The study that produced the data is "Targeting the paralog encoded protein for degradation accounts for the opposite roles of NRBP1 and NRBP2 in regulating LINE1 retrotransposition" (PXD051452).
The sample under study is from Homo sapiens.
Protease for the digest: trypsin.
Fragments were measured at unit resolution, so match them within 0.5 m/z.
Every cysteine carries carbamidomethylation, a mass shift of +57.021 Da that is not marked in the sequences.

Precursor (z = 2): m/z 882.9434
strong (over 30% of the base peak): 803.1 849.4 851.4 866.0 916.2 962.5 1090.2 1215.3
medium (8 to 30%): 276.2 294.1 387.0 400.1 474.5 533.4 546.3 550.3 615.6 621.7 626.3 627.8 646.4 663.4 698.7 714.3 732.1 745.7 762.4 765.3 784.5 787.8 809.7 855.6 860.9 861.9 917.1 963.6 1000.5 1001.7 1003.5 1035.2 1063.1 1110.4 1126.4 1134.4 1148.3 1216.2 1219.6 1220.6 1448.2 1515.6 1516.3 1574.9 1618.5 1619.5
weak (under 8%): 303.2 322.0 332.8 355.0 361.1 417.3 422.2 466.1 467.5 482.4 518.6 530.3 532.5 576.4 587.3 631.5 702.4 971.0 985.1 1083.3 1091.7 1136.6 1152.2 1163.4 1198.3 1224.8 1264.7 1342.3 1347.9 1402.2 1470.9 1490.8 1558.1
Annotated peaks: 294.1 -> y2 | 303.2 -> b2 | 400.1 -> b3-NH3 | 422.2 -> y3 | 550.3 -> y4 | 663.4 -> y5 | 732.1 -> b6 | 762.4 -> y6 | 803.1 -> b7 | 849.4 -> y7 | 916.2 -> b8 | 917.1 -> b8 M+1 | 962.5 -> y8 | 963.6 -> y8 M+1 | 985.1 -> b9-H2O | 1003.5 -> b9 | 1090.2 -> y10 | 1198.3 -> b11-NH3 | 1215.3 -> b11 | 1216.2 -> b11 M+1 | 1219.6 -> y11 | 1220.6 -> y11 M+1 | 1618.5 -> b14 | 1619.5 -> b14 M+1
Sequence: [+26.0157]-EFNEEGALSVLQQFK (90%)
Error: -0.4 ppm
Bonds covered: 12 of 14
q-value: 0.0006
Protein match: Heterogeneous nuclear ribonucleoprotein R (HNRNPR, O43390)
Observed mass: 1763.872 Da